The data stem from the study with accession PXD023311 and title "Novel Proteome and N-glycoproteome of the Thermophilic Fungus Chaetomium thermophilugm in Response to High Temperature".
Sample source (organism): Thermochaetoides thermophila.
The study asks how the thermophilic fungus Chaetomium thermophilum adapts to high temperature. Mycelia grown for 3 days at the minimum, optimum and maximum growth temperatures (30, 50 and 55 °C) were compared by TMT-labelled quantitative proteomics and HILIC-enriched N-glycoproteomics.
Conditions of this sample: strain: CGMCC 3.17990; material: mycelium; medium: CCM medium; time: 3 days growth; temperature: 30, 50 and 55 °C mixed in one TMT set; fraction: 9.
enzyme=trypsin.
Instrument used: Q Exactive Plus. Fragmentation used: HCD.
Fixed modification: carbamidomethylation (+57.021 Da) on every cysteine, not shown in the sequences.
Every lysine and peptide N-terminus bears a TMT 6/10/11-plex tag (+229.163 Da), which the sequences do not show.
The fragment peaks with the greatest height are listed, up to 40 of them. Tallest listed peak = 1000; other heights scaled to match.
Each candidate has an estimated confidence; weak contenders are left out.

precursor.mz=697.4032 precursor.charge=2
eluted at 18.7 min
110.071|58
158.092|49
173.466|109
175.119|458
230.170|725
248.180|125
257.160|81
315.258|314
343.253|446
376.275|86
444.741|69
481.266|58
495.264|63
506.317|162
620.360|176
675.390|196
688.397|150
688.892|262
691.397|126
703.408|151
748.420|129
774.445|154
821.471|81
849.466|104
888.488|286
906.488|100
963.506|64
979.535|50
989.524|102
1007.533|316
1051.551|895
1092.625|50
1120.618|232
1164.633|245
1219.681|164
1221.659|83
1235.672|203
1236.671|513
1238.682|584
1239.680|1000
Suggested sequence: IYNAGTGTLVR, probability 0.99
Modified residues: only the fixed ones; Elemental formula: C59[13C]4H105N16[15N]O18; Mass error: -0.7 ppm; Backbone bonds with an ion: 10 of 10; From protein: Chromatin assembly factor 1-like protein (CTHT_0059200, G0SD74); Location: 150-160; Organism: Chaetomium thermophilum; Precursor neutral mass: 1392.792 Da
Peak annotations: 158.092 y1-NH3+ | 175.119 y1+ | 230.170 intact tag | 257.160 y2-NH3+ | 315.258 a1+ | 343.253 b1+ | 506.317 b2+ | 620.360 b3+ | 688.397 prec-H2O++ | 688.892 prec-NH3++ | 691.397 b4+ | 703.408 y7+ | 748.420 b5+ | 774.445 y8+ | 821.471 a6+ | 849.466 b6+ | 888.488 y9+ | 906.488 b7+ | 979.535 a8+ | 989.524 b8-H2O+ | 1007.533 b8+ | 1051.551 y10+ | 1092.625 a9+ | 1120.618 b9+ | 1219.681 b10+